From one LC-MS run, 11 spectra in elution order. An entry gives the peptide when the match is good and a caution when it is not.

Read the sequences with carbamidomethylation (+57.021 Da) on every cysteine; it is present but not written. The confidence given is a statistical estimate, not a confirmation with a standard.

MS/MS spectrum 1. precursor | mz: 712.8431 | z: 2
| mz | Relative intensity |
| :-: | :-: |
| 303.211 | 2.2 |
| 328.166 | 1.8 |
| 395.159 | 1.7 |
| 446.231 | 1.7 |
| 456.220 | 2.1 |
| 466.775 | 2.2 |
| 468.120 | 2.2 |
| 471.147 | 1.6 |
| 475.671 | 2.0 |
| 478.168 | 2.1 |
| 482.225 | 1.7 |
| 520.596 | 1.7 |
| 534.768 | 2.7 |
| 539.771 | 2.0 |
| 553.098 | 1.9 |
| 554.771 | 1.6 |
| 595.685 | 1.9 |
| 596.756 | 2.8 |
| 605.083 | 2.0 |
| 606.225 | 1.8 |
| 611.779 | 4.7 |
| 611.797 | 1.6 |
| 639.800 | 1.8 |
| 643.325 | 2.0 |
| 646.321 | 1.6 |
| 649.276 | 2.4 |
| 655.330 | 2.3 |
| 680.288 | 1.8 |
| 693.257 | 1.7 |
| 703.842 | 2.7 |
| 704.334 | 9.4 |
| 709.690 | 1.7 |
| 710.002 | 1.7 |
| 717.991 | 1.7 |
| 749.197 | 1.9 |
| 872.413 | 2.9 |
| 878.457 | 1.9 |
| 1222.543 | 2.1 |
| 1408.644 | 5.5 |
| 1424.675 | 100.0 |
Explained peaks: y4+ at 456.220 | y11++ at 655.330 | b7+ at 872.413 | b11++ at 639.800 | y8-H2O++ at 466.775 | y11-H2O++ at 646.321 | prec-H2O++ at 703.842 | prec-NH3++ at 704.334 | prec+ at 1424.675
Sequence: DDEDKRLPHDGK
Est. probability: 0.90
Protein match: 3-methylmercaptopropionyl-CoA ligase (CCNA_00970, A0A0H3C895)
Residues the ladder does not order: D2-L7, H9-G11

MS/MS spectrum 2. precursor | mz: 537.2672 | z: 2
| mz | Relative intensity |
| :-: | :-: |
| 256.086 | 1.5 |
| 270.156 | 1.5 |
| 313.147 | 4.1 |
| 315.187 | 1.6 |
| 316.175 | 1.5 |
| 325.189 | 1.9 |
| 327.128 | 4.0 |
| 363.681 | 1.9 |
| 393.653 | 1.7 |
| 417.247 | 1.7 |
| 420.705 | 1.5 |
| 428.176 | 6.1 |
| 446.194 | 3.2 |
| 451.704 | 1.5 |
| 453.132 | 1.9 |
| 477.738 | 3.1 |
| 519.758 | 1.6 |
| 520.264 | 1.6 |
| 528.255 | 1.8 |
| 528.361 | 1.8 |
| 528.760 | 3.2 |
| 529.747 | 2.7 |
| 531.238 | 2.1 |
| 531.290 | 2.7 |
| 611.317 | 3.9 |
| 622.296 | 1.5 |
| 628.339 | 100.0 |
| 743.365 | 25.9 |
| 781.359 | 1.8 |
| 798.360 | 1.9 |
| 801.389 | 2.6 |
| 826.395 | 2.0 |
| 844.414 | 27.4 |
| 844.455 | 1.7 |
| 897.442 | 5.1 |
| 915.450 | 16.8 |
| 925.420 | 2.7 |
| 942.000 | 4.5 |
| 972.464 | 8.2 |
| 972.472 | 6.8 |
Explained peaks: y3+ +LER at 417.247 | y4+ +N at 531.290 | y5+ +P at 628.339 | y6+ +D at 743.365 | y7+ +T at 844.414 | y8+ +A at 915.450 | y9+ +G at 972.472 | y5-NH3+ at 611.317 | y7-H2O+ at 826.395 | y8-H2O+ at 897.442 | y9-H2O++ at 477.738 | b4-H2O+ at 313.147 | b5-H2O+ at 428.176 | prec-H2O++ at 528.255 | internal PNL at 325.189 | internal DPN at 327.128
Sequence: TGATDPNLER
Est. probability: 0.99
Protein match: DUF2336 domain-containing protein (CCNA_00997, A0A0H3C584)
Residues the ladder does not order: L8-R10

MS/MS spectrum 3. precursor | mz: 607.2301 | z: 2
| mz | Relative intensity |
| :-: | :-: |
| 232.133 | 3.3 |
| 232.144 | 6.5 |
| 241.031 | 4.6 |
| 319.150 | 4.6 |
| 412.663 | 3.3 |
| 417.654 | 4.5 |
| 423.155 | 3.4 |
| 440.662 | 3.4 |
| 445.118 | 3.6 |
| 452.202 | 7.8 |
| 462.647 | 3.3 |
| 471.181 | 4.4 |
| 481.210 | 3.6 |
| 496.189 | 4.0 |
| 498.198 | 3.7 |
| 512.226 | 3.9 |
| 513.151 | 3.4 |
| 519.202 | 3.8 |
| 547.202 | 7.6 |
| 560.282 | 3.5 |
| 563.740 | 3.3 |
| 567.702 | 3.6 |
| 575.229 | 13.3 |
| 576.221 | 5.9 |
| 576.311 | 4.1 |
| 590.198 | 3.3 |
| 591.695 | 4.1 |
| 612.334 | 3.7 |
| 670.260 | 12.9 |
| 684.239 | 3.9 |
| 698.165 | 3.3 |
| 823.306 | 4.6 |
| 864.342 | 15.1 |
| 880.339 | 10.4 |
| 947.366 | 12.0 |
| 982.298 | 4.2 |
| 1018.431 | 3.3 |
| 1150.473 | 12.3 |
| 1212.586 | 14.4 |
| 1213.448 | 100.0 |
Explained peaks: y2+ +GR at 232.144 | y5+ +YCD at 670.260 | y7+ +GH at 864.342 | y8++ +M at 498.198 | prec-CH4SO++ at 575.229 | prec+ at 1213.448
Sequence: M[Oxidation]AMGHYCDGR
Est. probability: 0.85
Could also be: MAM[Oxidation]GHYCDGR - 0.05
Protein match: Metallophosphatase domain protein (CCNA_03353, A0A0H3CEN8)
Residues the ladder does not order: M1-A2, G4-H5, Y6-D8, G9-R10

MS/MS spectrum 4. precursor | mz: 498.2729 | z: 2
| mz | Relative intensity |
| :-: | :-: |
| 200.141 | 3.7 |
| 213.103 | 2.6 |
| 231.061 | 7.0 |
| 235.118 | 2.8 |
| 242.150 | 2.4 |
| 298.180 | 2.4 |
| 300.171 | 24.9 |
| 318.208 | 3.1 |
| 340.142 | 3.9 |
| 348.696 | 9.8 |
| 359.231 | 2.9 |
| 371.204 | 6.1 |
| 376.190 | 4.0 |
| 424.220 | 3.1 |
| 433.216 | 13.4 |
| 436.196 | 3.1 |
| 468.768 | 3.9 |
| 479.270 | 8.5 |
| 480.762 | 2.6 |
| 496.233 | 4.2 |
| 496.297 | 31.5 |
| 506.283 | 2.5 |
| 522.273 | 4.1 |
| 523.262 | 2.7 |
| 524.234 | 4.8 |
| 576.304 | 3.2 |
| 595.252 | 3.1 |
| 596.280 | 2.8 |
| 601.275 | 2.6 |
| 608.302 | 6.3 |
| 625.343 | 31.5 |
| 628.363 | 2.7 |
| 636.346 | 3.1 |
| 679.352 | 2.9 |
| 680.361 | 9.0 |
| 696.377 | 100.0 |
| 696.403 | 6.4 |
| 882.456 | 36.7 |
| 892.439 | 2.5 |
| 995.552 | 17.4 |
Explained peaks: y4+ at 496.297 | y5+ +E at 625.343 | y6+ +A at 696.377 | y6++ at 348.696 | y7+ +W at 882.456 | b2+ +LW at 300.171 | b3+ +A at 371.204 | y4-NH3+ at 479.270 | y6-NH3+ at 679.352 | y7-NH3++ at 433.216
Sequence: LWAEHALR
Est. probability: 0.99
Protein match: Probable membrane transporter protein (CCNA_03600, A0A0H3CFE0)
Residues the ladder does not order: H5-R8

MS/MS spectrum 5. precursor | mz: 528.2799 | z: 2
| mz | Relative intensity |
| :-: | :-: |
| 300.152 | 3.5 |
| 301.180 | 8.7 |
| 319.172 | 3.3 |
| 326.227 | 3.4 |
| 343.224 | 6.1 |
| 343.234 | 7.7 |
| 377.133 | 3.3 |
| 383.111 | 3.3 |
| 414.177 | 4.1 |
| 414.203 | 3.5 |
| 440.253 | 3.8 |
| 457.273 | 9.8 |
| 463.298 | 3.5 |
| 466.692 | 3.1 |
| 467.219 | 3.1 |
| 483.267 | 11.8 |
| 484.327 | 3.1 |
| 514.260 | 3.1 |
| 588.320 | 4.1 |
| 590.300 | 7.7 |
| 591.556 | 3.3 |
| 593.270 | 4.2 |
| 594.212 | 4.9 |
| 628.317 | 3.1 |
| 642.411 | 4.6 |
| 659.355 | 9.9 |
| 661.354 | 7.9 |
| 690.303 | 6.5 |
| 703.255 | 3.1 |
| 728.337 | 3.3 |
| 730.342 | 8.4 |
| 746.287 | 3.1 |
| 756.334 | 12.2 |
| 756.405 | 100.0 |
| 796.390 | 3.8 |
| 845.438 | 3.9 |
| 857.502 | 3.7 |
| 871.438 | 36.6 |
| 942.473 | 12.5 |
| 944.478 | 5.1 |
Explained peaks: y3+ +PVK at 343.234 | y4+ +N at 457.273 | y5+ +M at 588.320 | y6+ +A at 659.355 | y7+ +P at 756.405 | y8+ +D at 871.438 | y9+ +A at 942.473 | b3+ +LAD at 300.152 | y4-NH3+ at 440.253 | internal PAMN at 414.177
Sequence: LADPAMNPVK
Est. probability: 0.99
Protein match: M28-family zinc peptidase (CCNA_02662, A0A0H3CB63)
Residues the ladder does not order: P8-K10

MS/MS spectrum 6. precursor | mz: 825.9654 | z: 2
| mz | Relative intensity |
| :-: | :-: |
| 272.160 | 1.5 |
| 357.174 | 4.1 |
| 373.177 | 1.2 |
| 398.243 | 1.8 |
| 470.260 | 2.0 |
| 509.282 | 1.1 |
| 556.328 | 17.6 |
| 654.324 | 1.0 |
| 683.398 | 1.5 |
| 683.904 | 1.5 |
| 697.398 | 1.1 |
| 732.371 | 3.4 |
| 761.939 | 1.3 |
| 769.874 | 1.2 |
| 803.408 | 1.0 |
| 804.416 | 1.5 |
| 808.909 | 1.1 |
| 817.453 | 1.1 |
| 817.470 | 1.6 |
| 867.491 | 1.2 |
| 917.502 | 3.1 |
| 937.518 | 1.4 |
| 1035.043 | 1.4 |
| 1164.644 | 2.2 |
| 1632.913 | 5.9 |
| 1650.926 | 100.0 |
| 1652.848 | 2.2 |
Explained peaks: y4+ at 556.328 | y13++ at 683.398 | b4+ at 357.174 | b5+ +I at 470.260 | b10+ at 867.491 | y5-NH3+ at 654.324 | y8-NH3+ at 937.518 | y11-NH3+ at 1164.644 | prec-NH3++ at 817.453 | prec+ at 1650.926 | y13++ M+1 at 683.904
Sequence: EGVAIGAVAVIDQRPR
Est. probability: 0.90
Protein match: histidine kinase (CCNA_03066, A0A0H3CC97)
Residues the ladder does not order: E1-V3, G6-V10, I11-D12, Q13-R16

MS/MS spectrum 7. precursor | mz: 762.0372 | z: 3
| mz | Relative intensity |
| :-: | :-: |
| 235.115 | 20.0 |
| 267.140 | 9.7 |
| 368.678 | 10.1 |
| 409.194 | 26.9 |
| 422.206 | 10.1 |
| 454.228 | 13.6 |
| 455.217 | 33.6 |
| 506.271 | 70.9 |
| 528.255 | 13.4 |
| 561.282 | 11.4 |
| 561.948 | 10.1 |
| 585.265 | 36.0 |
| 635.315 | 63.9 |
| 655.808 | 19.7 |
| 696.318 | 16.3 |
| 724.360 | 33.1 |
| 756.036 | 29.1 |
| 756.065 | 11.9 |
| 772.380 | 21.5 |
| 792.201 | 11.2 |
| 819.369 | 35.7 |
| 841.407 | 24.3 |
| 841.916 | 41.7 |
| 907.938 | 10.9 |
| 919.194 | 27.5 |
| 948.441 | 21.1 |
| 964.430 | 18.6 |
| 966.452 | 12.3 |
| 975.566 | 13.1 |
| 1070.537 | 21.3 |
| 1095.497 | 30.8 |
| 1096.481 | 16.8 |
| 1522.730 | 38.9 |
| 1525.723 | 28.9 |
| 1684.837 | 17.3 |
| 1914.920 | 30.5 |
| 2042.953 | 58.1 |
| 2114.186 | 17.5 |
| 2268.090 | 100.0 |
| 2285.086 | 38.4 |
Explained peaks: y4+ at 506.271 | y5+ +E at 635.315 | y6+ +H at 772.380 | y7++ +A at 422.206 | y10+ +GGL at 1070.537 | y13++ +VMF at 724.360 | y15++ +PH at 841.407 | y18+ +ETM at 2042.953 | b4-H2O+ at 454.228 | b4-NH3+ at 455.217 | b5-H2O+ at 585.265 | b12-H2O++ at 655.808 | prec-H2O+++ at 756.036 | y15++ M+1 at 841.916
Sequence: QIETMPHVMFGGLAHEPAYR
Est. probability: 0.90
Protein match: Adenosylmethionine-8-amino-7-oxononanoate aminotransferase (bioA, A0A0H3C742)
Residues the ladder does not order: Q1-I2, E3-M5, P6-H7, V8-F10, G11-L13, P17-R20

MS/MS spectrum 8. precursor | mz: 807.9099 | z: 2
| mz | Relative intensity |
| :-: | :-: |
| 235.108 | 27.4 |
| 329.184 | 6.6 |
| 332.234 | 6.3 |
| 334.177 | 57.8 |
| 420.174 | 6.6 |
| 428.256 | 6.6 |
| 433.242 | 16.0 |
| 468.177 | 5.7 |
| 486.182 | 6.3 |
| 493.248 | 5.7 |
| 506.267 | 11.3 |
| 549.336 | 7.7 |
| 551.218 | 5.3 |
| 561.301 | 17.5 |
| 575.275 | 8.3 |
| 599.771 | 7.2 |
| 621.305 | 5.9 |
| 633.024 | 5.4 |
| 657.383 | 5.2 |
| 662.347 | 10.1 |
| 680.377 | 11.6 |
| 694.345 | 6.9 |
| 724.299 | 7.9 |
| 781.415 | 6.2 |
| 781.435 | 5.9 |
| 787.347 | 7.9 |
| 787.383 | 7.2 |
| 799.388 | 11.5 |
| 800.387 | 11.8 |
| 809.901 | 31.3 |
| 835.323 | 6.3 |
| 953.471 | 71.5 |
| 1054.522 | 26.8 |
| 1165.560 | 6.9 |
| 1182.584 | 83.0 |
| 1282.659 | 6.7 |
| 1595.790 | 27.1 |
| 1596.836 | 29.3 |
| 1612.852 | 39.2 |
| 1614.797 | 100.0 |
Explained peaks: y5+ at 549.336 | y6+ +M at 680.377 | y7+ +T at 781.435 | y9+ +GD at 953.471 | y10+ +T at 1054.522 | y11+ +Q at 1182.584 | b2+ +AY at 235.108 | b3+ +V at 334.177 | b4+ +V at 433.242 | b5+ +Q at 561.301 | b6+ +T at 662.347 | y11-NH3+ at 1165.560 | prec-NH3++ at 799.388
Sequence: AYVVQTGDTMFAIAK
Est. probability: 0.99
Protein match: Cell division protein DipM (dipM, A0A0H3C9Q9)
Residues the ladder does not order: A1-Y2, G7-D8, F11-K15

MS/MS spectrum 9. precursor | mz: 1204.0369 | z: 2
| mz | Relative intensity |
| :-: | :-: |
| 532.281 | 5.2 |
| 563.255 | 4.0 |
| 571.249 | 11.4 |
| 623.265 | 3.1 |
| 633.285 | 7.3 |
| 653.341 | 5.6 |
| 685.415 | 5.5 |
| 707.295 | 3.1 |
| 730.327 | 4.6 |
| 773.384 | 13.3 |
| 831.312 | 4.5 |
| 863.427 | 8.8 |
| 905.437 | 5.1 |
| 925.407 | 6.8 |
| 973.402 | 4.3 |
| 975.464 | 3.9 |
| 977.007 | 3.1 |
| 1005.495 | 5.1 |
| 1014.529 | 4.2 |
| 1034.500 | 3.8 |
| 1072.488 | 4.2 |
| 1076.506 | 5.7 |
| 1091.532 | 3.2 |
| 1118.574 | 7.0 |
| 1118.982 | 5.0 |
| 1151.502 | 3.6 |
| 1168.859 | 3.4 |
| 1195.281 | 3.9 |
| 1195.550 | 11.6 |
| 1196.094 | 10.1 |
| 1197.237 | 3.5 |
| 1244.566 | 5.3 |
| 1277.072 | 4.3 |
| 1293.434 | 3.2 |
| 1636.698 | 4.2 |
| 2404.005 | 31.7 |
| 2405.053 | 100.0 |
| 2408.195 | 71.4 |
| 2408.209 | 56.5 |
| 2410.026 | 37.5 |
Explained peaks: y6+ at 773.384 | y8+ +AM at 975.464 | y9+ +T at 1076.506 | y18++ at 1118.982 | b6+ at 633.285
Sequence: AVADFEYEFQMTAMNQQLDR
Est. probability: 0.90
Protein match: Phosphopantetheine adenylyltransferase (coaD, B8GVE7)
Residues the ladder does not order: A1-V2, A3-E6, Y7-M11, A13-M14, N15-R20

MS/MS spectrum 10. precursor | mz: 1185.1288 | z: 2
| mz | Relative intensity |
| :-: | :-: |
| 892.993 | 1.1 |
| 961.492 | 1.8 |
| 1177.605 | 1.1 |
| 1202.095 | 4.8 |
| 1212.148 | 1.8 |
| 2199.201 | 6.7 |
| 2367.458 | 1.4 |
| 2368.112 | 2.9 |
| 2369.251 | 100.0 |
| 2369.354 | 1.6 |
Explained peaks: y9+ at 961.492 | y17++ at 892.993 | prec+ at 2369.251
Sequence: GLDAIDGTPVLDIKPVMSGFAPR
Est. probability: 0.60
Could also be: other - 0.40

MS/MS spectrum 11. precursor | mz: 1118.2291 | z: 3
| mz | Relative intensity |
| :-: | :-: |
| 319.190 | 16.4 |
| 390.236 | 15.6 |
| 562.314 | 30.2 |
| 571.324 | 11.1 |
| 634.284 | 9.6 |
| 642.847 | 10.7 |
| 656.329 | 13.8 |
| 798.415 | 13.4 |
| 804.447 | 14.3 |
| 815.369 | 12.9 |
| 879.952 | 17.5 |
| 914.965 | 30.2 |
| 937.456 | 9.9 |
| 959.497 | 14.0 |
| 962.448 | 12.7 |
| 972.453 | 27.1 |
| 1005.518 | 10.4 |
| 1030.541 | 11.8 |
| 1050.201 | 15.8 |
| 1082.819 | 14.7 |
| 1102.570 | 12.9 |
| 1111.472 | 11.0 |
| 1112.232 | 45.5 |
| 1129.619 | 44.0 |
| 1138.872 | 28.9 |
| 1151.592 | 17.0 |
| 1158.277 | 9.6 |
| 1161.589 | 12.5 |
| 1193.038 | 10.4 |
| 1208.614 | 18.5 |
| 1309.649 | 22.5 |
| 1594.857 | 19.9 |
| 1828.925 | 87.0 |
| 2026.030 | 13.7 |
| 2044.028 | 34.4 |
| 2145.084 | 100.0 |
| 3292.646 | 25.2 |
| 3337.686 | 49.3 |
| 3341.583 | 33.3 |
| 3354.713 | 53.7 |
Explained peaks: y4+ at 390.236 | y6+ +AT at 562.314 | y8+ +EL at 804.447 | y11+ +FAE at 1151.592 | y12+ +G at 1208.614 | y13+ +T at 1309.649 | y16++ +ASQ at 798.415 | b14++ at 656.329 | b17+ +LVA at 1594.857 | b19+ +YA at 1828.925 | b19++ at 914.965 | b21+ +SQ at 2044.028 | b22+ +T at 2145.084 | b21-H2O+ at 2026.030 | prec-H2O+++ at 1112.232
Sequence: KAADALSQGSGEPVLVAYASQTGFAEELATATAK
Est. probability: 0.90
Protein match: NADPH--hemoprotein reductase (CCNA_03159, A0A0H3CBK6)
Residues the ladder does not order: K1-V14, L15-A17, S20-Q21, F24-E26, E27-L28, A29-T30, A31-K34

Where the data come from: Taxonomy: Caulobacter vibrioides NA1000. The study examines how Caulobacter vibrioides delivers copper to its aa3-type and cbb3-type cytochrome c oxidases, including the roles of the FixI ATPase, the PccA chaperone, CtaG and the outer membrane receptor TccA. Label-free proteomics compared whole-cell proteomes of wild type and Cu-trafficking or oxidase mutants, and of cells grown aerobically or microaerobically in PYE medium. The sample: strain: NA1000; material: whole cells. The enzyme used for digestion was trypsin. Source instrument: timsTOF Pro.